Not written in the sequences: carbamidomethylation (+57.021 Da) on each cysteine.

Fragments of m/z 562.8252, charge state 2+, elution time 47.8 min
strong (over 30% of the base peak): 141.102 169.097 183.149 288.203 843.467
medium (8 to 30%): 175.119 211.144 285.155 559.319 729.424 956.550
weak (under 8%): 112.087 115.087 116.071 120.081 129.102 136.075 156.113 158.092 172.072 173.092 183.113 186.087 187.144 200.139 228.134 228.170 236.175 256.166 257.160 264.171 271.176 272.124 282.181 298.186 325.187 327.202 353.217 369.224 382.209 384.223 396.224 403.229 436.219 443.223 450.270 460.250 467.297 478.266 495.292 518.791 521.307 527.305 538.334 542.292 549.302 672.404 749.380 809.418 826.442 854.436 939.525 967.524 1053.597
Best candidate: APINGLVGDIR
Estimated confidence: 0.99
Molecular formula: C49H85N15O15
Monoisotopic mass: 1123.6350 Da
From protein: Secretion protein HlyD (Synpcc7942_2368, Q31KM1)
Taxon: Synechococcus elongatus
Order not fixed by the main ion series: none
Explained peaks:
- 288.203: y2
- 843.467: y8
- 169.097: b2
- 141.102: a2
- 183.149: PI-28 internal
- 175.119: y1
- 729.424: y7
- 956.550: y9
- 285.155: ING internal
- 211.144: PI internal
- 559.319: y5
- 325.187: PIN internal
- 826.442: y8-17
- 460.250: y4
- 158.092: y1-17
- 271.176: y2-17
- 672.404: y6
- 264.171: b3-18
- 282.181: b3
- 172.072: NG internal
- 382.209: PING internal
- 939.525: y9-17
- 272.124: VGD internal
- 443.223: y4-17
- 527.305: y10^2
- 436.219: b5-17
- 396.224: b4
- 1053.597: y10
- 384.223: NGLV internal
- 542.292: y5-17
- 112.087: R-17 immonium
- 228.134: IN internal
- 518.791: y10-17^2
- 403.229: y3
- 327.202: GLVG internal
- 200.139: IN-28 internal
- 495.292: PINGL internal
- 549.302: b6-17

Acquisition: Species of origin: Synechococcus elongatus PCC 7942 = FACHB-805. Isolated thylakoid membranes digested in-solution with trypsin (Rapigest, ammonium bicarbonate), C18 StageTip desalting; nanoLC-MS/MS on a Q Exactive in data-dependent top-10 mode; label-free quantification in Progenesis QI. Recorded for this sample: strain: PCC 7942; material: isolated thylakoid membranes; genotype: wild type; medium: BG11; treatment: growth light (40 µmol photons m-2 s-1); time: 14 days. Proteolysis: trypsin. Source instrument: Q Exactive.